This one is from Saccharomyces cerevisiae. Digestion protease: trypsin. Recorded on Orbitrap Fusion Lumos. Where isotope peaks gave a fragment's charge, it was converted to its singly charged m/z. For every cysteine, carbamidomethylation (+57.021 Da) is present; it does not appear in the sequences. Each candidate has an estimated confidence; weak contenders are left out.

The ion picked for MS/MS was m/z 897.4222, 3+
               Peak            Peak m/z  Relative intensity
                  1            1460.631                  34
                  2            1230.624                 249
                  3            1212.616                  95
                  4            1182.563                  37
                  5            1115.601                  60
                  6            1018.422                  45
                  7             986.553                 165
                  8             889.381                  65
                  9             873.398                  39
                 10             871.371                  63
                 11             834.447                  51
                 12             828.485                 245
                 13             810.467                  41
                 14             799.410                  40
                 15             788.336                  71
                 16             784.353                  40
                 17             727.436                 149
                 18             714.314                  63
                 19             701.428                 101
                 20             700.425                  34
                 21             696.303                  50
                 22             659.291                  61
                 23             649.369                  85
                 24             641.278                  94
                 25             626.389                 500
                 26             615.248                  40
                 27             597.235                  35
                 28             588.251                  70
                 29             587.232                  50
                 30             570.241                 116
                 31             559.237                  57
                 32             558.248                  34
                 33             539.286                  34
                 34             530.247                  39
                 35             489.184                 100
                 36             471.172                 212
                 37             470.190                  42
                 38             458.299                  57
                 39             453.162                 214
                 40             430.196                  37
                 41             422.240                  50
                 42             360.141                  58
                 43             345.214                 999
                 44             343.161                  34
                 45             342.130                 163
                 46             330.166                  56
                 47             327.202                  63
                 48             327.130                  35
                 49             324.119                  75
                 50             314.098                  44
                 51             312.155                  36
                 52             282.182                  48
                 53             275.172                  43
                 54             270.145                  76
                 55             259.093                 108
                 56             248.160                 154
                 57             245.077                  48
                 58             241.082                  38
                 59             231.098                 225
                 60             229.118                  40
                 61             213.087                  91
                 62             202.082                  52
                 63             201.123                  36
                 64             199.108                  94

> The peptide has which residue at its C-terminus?
Lysine [K].

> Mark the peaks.
y2 = 248.160, y3 = 345.214, y4 = 458.299, y6 = 626.389, y7 = 727.436, y8 = 828.485, y10 = 986.553, y11 = 1115.601, y12 = 1230.624, b2 = 259.093, b3 = 360.141, b4 = 489.184, b5 = 588.251, b6 = 659.291, b7 = 788.336, b8 = 889.381, b9 = 1018.422, b13 = 1460.631, y3-18 = 327.202, y8-18 = 810.467, y12-18 = 1212.616, b2-18 = 241.082, b3-18 = 342.130, b4-18 = 471.172, b5-18 = 570.241, b6-18 = 641.278, b8-18 = 871.371, a2 = 231.098, int(TP) = 199.108, int(EV-28) = 201.123, int(SN) = 202.082, int(EV) = 229.118, int(DE) = 245.077, int(TPA) = 270.145, int(PAI) = 282.182, int(TEV-18) = 312.155, int(TEV) = 330.166, int(NID) = 343.161, int(SNID) = 430.196

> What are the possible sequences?
EETEVAETEQSNIDESATTPAIPTK
Assignment confidence: 99%

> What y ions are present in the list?
y2, y3, y4, y6, y7, y8, y10, y11 and y12.